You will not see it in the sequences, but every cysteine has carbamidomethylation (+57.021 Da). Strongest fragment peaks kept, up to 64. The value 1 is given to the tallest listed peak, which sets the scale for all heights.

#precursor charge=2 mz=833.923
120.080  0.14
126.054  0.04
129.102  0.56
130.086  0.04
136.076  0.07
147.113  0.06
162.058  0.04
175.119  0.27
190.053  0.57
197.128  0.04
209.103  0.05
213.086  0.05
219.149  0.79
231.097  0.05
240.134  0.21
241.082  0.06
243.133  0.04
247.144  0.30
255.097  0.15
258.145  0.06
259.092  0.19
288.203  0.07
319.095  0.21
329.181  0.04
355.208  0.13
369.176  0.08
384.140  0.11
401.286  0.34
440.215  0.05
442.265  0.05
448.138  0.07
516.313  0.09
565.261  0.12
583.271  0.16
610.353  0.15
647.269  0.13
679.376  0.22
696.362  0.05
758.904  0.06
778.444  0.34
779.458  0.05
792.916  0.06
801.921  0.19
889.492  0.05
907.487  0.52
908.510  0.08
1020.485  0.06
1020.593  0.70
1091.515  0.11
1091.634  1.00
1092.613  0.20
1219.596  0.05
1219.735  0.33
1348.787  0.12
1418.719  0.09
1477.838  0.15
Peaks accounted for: b1 = 190.053; y7 = 907.487; y6 = 778.444; y3 = 401.286; y1 = 175.119; y5 = 679.376; b2 = 319.095; parent-CH4SO 2+ = 801.921; b5-CH4SO = 583.271; y10 2+ = 610.353; b2-CH4SO = 255.097; b5 = 647.269; b3-CH4SO = 384.140; y4 = 516.313; imm. Y = 136.076; y2 = 288.203; b3 = 448.138; int. EKAL = 442.265; int. EKA = 329.181; a1 = 162.058
Matches:
1) (ac)-M(ox)EEKALEVYDLIR | confident, 99%
Chemical formula: C73H119N17O25S
Cleavages seen: 11 of 12
Source protein: Cytosolic iron-sulfur assembly component 2A (CIAO2A, Q9H5X1)
Residues: 33-45
Species: Homo sapiens
Residues whose order the peaks leave open: K4-A5

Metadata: The sample was taken from Homo sapiens. Sample conditions: clinical group: histologically normal; time: fetal; material: gut; extract: basic reversed-phase peptide fractionation; method: basic reversed-phase fractionation, LTQ Orbitrap Elite; fraction: 23. The spectra were recorded with HCD fragmentation.